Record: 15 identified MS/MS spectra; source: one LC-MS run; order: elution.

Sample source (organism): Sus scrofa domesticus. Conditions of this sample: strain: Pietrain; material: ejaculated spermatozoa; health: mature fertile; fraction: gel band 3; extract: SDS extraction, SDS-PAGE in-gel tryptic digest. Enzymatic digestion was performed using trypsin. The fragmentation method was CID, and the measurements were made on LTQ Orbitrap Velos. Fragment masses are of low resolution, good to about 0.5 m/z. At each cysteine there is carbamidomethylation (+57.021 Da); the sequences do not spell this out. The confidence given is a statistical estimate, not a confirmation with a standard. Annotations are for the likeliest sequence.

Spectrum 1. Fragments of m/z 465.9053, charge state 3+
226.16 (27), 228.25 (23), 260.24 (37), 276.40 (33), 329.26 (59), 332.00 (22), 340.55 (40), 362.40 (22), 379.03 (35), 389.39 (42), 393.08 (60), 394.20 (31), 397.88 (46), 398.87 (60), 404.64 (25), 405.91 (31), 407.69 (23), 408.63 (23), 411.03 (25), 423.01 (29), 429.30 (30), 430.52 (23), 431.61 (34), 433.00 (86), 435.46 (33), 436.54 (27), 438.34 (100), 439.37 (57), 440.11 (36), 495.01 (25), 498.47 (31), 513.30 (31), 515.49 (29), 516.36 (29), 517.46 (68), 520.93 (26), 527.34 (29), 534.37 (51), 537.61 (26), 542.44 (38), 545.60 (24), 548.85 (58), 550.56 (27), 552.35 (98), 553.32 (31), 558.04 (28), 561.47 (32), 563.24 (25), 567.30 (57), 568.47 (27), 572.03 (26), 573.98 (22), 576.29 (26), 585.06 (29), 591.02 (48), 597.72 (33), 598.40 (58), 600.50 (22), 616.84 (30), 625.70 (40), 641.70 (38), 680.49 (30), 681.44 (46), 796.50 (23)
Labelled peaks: 228.25 [b2]; 260.24 [y2]; 329.26 [b3]; 389.39 [y3]; 398.87 [y6^2+]; 423.01 [b8^2+]; 513.30 [b5]; 534.37 [y9^2+]; 552.35 [y4]; 553.32 [y4 M+1]; 585.06 [y10^2+]; 600.50 [b6]; 681.44 [y5]; 796.50 [y6]
Potential peptides:
* KVTPSSDEYELK (confidence 0.99)
Chemical formula: C61H98N14O23 | Theoretical neutral mass: 1394.6929 Da | Error: +0.8 ppm | Matched intensity: 24% | Residues whose order the peaks leave open: K1-V2, P4-S5, L11-K12

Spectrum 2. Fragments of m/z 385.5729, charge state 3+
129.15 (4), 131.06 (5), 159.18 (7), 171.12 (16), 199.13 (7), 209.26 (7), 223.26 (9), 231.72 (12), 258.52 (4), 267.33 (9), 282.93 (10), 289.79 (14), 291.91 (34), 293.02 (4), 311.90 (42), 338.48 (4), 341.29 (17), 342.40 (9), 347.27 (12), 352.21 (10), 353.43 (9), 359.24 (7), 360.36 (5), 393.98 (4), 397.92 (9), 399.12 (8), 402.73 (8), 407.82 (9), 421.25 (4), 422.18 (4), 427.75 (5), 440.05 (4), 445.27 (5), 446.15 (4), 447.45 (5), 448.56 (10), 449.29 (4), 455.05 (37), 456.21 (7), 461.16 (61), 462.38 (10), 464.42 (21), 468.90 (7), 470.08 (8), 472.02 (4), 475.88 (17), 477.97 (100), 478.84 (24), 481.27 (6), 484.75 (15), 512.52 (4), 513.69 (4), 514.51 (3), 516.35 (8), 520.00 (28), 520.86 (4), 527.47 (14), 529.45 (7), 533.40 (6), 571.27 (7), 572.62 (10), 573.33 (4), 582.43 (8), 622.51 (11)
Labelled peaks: 231.72 [b4^2+]; 267.33 [b5^2+]; 311.90 [y6^2+]; 341.29 [y3]; 347.27 [y7^2+]; 407.82 [b8^2+]; 464.42 [y9^2+]; 533.40 [b5]; 622.51 [y6]
Potential peptides:
* KVPHAPAIPPK (confidence 0.98)
Chemical formula: C55H91N15O12 | Theoretical neutral mass: 1153.6972 Da | Error: -0.3 ppm | Matched intensity: 18% | Residues whose order the peaks leave open: K1-V2, P3-H4, P6-I8, P9-K11

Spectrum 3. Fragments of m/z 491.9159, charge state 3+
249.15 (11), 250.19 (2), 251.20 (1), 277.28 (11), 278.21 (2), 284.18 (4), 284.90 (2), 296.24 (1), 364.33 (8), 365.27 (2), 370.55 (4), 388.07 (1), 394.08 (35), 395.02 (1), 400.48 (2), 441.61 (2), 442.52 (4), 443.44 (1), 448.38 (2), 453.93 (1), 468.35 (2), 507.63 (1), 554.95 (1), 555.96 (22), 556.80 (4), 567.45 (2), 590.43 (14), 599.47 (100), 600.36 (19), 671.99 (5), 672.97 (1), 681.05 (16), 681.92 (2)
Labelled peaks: 249.15 [a2]; 277.28 [b2]; 284.18 [y5^2+]; 364.33 [b3]; 365.27 [b3 M+1]; 394.08 [y11-H2O^3+]; 555.96 [y10^2+]; 590.43 [b5]; 599.47 [y11^2+]; 671.99 [y12-H2O^2+]; 681.05 [y12^2+]
Potential peptides:
* IYSPETTDVGHVR (confidence 0.99)
Chemical formula: C64H100N18O22 | Theoretical neutral mass: 1472.7260 Da | Error: -0.1 ppm | Matched intensity: 79% | Residues whose order the peaks leave open: P4-E5, T6-D8, V9-R13

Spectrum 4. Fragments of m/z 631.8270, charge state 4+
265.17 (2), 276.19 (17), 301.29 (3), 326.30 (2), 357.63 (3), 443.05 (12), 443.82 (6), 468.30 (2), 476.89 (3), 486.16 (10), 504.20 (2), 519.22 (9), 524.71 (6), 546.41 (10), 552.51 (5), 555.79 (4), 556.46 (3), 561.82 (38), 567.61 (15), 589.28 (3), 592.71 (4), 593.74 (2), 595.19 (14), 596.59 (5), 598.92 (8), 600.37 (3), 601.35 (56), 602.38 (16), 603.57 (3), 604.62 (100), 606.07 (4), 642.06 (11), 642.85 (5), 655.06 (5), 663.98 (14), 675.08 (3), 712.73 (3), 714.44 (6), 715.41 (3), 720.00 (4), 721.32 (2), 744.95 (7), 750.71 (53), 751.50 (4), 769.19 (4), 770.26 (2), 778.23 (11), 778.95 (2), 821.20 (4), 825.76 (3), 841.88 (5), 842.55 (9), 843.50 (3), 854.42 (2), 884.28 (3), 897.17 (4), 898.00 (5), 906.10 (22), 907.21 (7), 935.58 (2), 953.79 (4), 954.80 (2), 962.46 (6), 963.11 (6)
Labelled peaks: 276.19 [y2]; 443.05 [b12^3+]; 504.20 [y4]; 519.22 [b14^3+]; 561.82 [b15^3+]; 601.35 [y5]; 602.38 [y5 M+1]; 604.62 [b16^3+]; 642.06 [b17^3+]; 663.98 [b12^2+]; 714.44 [y6]; 715.41 [y6 M+1]; 750.71 [b20^3+]; 778.23 [b14^2+]; 842.55 [y7]; 843.50 [y7 M+1]; 906.10 [b16^2+]
Potential peptides:
* RSREPSRPSASDEVQQIPLDTR (confidence 0.90)
Chemical formula: C103H174N36O38 | Theoretical neutral mass: 2523.2790 Da | Error: -0.0 ppm | Matched intensity: 64% | Residues whose order the peaks leave open: R1-D12, E13-V14, L19-D20, T21-R22

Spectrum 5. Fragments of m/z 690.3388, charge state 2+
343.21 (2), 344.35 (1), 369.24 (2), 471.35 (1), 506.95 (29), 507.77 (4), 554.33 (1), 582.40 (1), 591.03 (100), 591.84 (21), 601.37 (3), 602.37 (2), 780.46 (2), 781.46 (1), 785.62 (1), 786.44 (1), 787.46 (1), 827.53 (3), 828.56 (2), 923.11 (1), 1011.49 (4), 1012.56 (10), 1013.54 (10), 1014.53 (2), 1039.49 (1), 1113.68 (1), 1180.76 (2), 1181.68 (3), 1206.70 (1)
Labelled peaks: 343.21 [y3]; 369.24 [b4]; 471.35 [y4]; 1011.49 [y8]
Potential peptides:
* AEPAPEWQQPAR (confidence 0.90)
Chemical formula: C61H90N18O19 | Theoretical neutral mass: 1378.6630 Da | Error: +0.1 ppm | Matched intensity: 4% | Residues whose order the peaks leave open: A1-A4, P5-Q8, P10-R12

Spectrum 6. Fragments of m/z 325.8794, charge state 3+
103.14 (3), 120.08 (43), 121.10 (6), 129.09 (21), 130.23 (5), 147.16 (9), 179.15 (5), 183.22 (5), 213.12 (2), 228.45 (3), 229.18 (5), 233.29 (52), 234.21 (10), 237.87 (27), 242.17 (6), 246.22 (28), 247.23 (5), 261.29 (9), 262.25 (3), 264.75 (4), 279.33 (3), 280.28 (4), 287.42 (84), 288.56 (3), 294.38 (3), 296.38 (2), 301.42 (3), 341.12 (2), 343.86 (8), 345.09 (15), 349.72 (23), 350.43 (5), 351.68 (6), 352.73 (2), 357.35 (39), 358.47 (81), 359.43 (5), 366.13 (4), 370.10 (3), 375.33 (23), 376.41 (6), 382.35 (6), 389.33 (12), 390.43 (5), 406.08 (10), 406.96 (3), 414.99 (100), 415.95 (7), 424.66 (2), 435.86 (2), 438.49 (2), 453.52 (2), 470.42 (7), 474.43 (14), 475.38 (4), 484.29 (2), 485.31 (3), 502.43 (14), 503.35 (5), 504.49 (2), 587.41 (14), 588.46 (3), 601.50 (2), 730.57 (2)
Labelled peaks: 120.08 [immonium F]; 129.09 [y1-H2O]; 147.16 [y1]; 233.29 [a2]; 237.87 [y4^2+]; 246.22 [y2]; 261.29 [b2]; 294.38 [y5^2+]; 358.47 [y6^2+]; 375.33 [y3]; 376.41 [y3 M+1]; 389.33 [b3]; 414.99 [y7^2+]; 474.43 [y4]; 475.38 [y4 M+1]; 502.43 [b4]; 503.35 [b4 M+1]; 587.41 [y5]; 588.46 [y5 M+1]; 601.50 [b5]; 730.57 [b6]
Potential peptides:
* FIKIVEVK (confidence 0.99)
Chemical formula: C48H82N10O11 | Theoretical neutral mass: 974.6165 Da | Error: -0.1 ppm | Matched intensity: 59% | Residues whose order the peaks leave open: none

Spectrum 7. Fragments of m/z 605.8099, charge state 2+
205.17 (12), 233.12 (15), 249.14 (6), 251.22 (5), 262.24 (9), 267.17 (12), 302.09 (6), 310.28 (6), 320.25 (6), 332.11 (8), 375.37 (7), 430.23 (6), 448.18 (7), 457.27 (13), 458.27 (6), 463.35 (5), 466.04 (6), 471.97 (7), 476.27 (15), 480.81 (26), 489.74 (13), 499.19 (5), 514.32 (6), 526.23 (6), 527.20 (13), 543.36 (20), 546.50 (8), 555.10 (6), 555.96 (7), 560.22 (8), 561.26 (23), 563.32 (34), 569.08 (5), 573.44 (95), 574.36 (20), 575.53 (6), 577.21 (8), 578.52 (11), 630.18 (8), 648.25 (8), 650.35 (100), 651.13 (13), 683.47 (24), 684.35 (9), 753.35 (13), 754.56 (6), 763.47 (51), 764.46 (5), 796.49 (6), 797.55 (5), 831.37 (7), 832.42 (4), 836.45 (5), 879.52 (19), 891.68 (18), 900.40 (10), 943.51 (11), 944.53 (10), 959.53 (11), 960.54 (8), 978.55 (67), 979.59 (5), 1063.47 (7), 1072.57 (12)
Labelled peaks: 205.17 [a2]; 233.12 [b2]; 262.24 [y2]; 302.09 [b3-H2O]; 320.25 [b3]; 375.37 [y3]; 430.23 [b4-H2O]; 448.18 [b4]; 476.27 [y4]; 480.81 [y9-H2O^2+]; 489.74 [y9^2+]; 543.36 [b5-H2O]; 561.26 [b5]; 563.32 [y5]; 648.25 [b6]; 650.35 [y6]; 763.47 [y7]; 764.46 [y7 M+1]; 836.45 [b8]; 978.55 [y9]; 979.59 [y9 M+1]
Potential peptides:
* TMSQLSSTLSR (confidence 0.99)
Chemical formula: C48H87N15O19S | Theoretical neutral mass: 1209.6023 Da | Error: +2.4 ppm | Matched intensity: 48% | Residues whose order the peaks leave open: T1-M2, S10-R11

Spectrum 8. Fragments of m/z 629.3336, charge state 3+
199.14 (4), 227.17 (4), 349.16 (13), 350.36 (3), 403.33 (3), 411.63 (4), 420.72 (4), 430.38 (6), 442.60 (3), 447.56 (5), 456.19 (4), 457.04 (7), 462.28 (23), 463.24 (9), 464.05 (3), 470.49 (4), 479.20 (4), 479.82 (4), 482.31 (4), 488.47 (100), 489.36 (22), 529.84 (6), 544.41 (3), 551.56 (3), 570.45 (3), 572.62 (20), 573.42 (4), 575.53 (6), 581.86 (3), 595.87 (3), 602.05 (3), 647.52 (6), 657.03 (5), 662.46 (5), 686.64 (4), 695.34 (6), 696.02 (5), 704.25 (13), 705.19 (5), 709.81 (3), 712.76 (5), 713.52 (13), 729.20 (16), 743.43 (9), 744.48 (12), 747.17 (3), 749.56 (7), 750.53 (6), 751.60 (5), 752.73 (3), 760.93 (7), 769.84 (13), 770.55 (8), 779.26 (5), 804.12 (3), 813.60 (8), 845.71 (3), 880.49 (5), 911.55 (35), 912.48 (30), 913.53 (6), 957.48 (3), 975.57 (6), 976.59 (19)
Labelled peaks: 349.16 [y3]; 430.38 [b4]; 462.28 [y4]; 463.24 [y4 M+1]; 488.47 [y9^2+]; 572.62 [y11^2+]; 575.53 [y5]; 662.46 [y6]; 729.20 [y14^2+]; 743.43 [b7]; 749.56 [y7]; 769.84 [b15^2+]; 911.55 [b9]; 975.57 [y9]
Potential peptides:
* KISTPSEPAPESSILSSR (confidence 0.99)
Chemical formula: C80H136N22O30 | Theoretical neutral mass: 1884.9793 Da | Error: -0.2 ppm | Matched intensity: 47% | Residues whose order the peaks leave open: K1-T4, P5-E7, P8-A9, P10-E11, S16-R18

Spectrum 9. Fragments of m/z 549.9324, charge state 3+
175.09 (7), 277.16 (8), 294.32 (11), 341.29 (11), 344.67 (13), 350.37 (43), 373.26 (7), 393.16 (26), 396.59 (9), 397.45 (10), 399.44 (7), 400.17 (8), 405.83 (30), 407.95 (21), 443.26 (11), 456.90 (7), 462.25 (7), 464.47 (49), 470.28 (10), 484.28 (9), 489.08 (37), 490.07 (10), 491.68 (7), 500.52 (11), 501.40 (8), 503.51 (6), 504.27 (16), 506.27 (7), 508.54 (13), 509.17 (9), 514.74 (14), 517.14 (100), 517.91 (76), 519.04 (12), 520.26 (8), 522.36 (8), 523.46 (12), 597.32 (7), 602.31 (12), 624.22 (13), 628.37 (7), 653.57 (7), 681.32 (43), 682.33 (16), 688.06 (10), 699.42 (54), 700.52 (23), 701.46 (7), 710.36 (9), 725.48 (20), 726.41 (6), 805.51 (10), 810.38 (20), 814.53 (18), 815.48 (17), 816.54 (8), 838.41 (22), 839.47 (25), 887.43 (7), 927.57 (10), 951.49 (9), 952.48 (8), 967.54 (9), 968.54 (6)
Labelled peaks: 175.09 [y1]; 277.16 [y4^2+]; 341.29 [y6^2+]; 393.16 [y3]; 405.83 [y7^2+]; 462.25 [y8^2+]; 484.28 [b9^2+]; 624.22 [y5]; 628.37 [b12^2+]; 681.32 [y6]; 682.33 [y6 M+1]; 725.48 [b7]; 726.41 [b7 M+1]; 810.38 [y7]; 838.41 [b8]; 967.54 [b9]; 968.54 [b9 M+1]
Potential peptides:
* KPGLEEAIEGACAM(ox)R (confidence 0.99)
Chemical formula: C67H114N20O24S2 | Theoretical neutral mass: 1646.7756 Da | Error: -0.2 ppm | Matched intensity: 25% | Residues whose order the peaks leave open: K1-A7, A13-M14

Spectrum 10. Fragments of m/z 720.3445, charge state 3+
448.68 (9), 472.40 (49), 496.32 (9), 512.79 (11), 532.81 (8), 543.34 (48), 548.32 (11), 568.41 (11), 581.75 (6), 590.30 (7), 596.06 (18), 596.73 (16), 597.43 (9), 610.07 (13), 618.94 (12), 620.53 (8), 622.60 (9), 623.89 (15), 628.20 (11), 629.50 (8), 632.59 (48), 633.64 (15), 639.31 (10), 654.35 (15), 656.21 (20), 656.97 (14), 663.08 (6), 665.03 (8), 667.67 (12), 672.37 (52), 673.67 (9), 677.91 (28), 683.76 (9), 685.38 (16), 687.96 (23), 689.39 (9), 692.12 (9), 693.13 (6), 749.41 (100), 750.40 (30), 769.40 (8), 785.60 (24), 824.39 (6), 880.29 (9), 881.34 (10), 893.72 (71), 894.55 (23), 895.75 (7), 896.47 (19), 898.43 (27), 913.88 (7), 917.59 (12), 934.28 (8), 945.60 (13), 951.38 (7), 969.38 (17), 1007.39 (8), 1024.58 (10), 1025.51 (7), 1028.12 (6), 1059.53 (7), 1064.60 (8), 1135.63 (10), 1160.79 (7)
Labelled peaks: 512.79 [y10^2+]; 532.81 [b9^2+]; 548.32 [y11^2+]; 568.41 [b10^2+]; 596.73 [b11^2+]; 628.20 [y18^3+]; 632.59 [b12^2+]; 749.41 [y7]; 750.40 [y7 M+1]; 896.47 [y8]; 913.88 [b17^2+]; 917.59 [b8]; 1024.58 [y10]; 1025.51 [y10 M+1]; 1064.60 [b9]; 1135.63 [b10]
Potential peptides:
* YNTRPDAVFAGAM(ox)PTM(ox)ASVK (confidence 0.90)
Chemical formula: C93H147N25O30S2 | Theoretical neutral mass: 2158.0187 Da | Error: -3.3 ppm | Matched intensity: 30% | Residues whose order the peaks leave open: Y1-N2, T3-V8, P14-A17, S18-K20

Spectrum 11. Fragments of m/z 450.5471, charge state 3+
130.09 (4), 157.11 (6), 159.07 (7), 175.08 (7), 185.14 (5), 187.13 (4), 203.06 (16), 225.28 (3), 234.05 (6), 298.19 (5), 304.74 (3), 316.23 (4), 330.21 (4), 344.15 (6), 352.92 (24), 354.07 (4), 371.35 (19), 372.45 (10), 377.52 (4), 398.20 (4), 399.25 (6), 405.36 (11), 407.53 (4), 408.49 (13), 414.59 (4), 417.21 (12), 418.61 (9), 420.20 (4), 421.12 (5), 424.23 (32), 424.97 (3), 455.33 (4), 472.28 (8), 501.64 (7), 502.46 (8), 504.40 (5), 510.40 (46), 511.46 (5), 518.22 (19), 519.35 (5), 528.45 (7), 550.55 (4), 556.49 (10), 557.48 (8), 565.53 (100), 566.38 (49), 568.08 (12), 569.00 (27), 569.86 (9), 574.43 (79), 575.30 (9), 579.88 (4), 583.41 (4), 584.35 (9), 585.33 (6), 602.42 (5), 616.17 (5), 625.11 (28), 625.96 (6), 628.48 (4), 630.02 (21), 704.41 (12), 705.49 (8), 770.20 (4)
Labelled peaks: 159.07 [immonium W]; 175.08 [a2]; 185.14 [b2-H2O]; 203.06 [b2]; 234.05 [y2]; 352.92 [y5^2+]; 371.35 [y3]; 510.40 [y7^2+]; 518.22 [y4]; 519.35 [y4 M+1]; 565.53 [y8-H2O^2+]; 574.43 [y8^2+]; 602.42 [b9^2+]; 625.11 [y9^2+]; 704.41 [y5]
Potential peptides:
* TTQWEWFHSK (confidence 0.99)
Chemical formula: C64H84N16O17 | Theoretical neutral mass: 1348.6200 Da | Error: -0.4 ppm | Matched intensity: 48% | Residues whose order the peaks leave open: W4-E5

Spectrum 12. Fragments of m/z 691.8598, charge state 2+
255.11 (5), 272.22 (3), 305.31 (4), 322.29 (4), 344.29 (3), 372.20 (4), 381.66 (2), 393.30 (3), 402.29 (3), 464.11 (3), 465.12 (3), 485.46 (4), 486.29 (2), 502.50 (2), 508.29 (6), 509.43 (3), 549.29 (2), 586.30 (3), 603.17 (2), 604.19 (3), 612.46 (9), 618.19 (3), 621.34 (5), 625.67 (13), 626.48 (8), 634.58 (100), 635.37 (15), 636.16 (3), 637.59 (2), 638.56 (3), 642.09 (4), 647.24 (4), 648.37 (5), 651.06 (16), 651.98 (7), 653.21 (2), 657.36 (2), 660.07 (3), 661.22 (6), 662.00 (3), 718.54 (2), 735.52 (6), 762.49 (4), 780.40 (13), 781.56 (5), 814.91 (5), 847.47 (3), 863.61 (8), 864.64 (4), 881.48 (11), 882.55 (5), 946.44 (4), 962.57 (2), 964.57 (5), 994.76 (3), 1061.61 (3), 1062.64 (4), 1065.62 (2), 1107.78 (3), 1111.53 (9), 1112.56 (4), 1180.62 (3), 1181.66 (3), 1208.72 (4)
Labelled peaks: 255.11 [b2-NH3]; 272.22 [b2]; 305.31 [y2-NH3]; 322.29 [y2]; 402.29 [b3-NH3]; 508.29 [y4]; 509.43 [y4 M+1]; 621.34 [y5]; 625.67 [y10-H2O^2+]; 634.58 [y10^2+]; 648.37 [b5]; 735.52 [y6]; 762.49 [b6]; 863.61 [y7]; 864.64 [y7 M+1]; 962.57 [b8]; 964.57 [y8]; 1061.61 [b9]; 1111.53 [y9]; 1112.56 [y9 M+1]; 1208.72 [b10]
Potential peptides:
* DRFTQNLSVFR (confidence 0.99)
Chemical formula: C61H95N19O18 | Theoretical neutral mass: 1381.7102 Da | Error: -3.8 ppm | Matched intensity: 51% | Residues whose order the peaks leave open: none

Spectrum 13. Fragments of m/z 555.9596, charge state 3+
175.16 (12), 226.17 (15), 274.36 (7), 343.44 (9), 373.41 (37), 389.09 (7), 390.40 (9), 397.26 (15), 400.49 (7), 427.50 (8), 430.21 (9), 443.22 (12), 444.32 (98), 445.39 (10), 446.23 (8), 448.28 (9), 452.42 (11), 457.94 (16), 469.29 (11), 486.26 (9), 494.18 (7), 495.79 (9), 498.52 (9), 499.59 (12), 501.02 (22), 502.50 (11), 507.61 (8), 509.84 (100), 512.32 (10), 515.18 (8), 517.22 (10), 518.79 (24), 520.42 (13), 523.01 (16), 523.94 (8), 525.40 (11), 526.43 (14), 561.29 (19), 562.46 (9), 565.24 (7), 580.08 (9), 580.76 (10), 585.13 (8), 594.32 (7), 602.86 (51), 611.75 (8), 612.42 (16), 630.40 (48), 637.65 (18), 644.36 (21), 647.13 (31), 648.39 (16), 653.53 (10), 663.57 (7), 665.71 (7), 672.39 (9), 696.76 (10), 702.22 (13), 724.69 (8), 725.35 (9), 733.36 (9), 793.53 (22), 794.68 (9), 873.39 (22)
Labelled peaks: 175.16 [y1]; 274.36 [y2]; 373.41 [b7^2+ or y3]; 397.26 [y7^2+]; 430.21 [b4-H2O]; 444.32 [y4]; 445.39 [y4 M+1]; 448.28 [b4]; 509.84 [y9^2+]; 518.79 [b9^2+]; 525.40 [y5-H2O]; 561.29 [b5]; 602.86 [b11-H2O^2+]; 611.75 [b11^2+]; 630.40 [y6]; 647.13 [b12^2+]; 648.39 [b6]; 653.53 [y12^2+]; 733.36 [y13^2+]; 793.53 [y7]; 794.68 [y7 M+1]; 873.39 [b8]
Potential peptides:
* LSCSLSPQYSVAVVR (confidence 0.99)
Chemical formula: C72H120N20O23S | Theoretical neutral mass: 1664.8556 Da | Error: +0.8 ppm | Matched intensity: 56% | Residues whose order the peaks leave open: L1-S2, P7-Q8, S10-V11

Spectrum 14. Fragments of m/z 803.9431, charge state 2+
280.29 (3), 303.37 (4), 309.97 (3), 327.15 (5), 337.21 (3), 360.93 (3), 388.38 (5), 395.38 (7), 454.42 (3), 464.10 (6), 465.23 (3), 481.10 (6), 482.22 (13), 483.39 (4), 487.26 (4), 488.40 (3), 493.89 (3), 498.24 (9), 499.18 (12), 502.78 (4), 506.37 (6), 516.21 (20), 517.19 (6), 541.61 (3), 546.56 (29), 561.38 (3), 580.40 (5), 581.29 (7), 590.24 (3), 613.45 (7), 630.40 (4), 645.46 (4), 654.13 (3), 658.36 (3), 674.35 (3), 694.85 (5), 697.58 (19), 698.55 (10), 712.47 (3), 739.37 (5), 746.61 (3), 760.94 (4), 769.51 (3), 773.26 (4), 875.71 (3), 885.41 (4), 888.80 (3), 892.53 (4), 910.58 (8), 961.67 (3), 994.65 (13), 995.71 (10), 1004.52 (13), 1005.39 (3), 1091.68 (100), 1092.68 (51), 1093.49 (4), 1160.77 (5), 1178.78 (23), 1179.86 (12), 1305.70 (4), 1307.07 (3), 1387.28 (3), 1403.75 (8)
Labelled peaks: 303.37 [y3]; 487.26 [y5]; 498.24 [b5-H2O]; 499.18 [b5-NH3]; 516.21 [b5]; 517.19 [b5 M+1]; 546.56 [y11^2+]; 613.45 [b6]; 654.13 [y13^2+]; 697.58 [y7]; 698.55 [y7 M+1]; 892.53 [b9-H2O]; 910.58 [b9]; 994.65 [y10]; 995.71 [y10 M+1]; 1091.68 [y11]; 1092.68 [y11 M+1]; 1160.77 [y12-H2O]; 1178.78 [y12]; 1179.86 [y12 M+1]; 1403.75 [b14]
Potential peptides:
* GNEQSPPLSPILAVGK (confidence 0.99)
Chemical formula: C71H119N19O23 | Theoretical neutral mass: 1605.8726 Da | Error: -0.6 ppm | Matched intensity: 66% | Residues whose order the peaks leave open: G1-E3, P7-S9, P10-I11, L12-A13, G15-K16

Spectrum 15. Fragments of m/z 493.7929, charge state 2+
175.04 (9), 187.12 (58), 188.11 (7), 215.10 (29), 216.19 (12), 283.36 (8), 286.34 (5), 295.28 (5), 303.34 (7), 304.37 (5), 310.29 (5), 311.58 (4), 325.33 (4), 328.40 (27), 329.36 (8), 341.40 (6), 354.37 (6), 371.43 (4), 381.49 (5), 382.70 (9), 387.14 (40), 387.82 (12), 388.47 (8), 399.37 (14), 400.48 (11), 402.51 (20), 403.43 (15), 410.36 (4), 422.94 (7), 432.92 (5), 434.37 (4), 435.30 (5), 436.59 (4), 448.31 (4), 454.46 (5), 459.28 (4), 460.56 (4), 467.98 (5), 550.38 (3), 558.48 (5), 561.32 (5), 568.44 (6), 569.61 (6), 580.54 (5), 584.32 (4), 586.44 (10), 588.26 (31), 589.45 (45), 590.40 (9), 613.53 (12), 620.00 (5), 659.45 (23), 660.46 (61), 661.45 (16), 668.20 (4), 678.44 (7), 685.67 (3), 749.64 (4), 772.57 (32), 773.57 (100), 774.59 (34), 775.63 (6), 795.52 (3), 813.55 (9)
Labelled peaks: 175.04 [y1]; 187.12 [a2]; 215.10 [b2]; 303.34 [y2]; 310.29 [b3-H2O]; 328.40 [b3]; 387.14 [y6^2+]; 399.37 [b4]; 402.51 [y3]; 588.26 [y4]; 659.45 [y5]; 772.57 [y6]; 795.52 [b7-NH3]
Potential peptides:
* TLLAWVQR (confidence 0.99)
Chemical formula: C46H75N13O11 | Theoretical neutral mass: 985.5709 Da | Error: +0.4 ppm | Matched intensity: 36% | Residues whose order the peaks leave open: T1-L2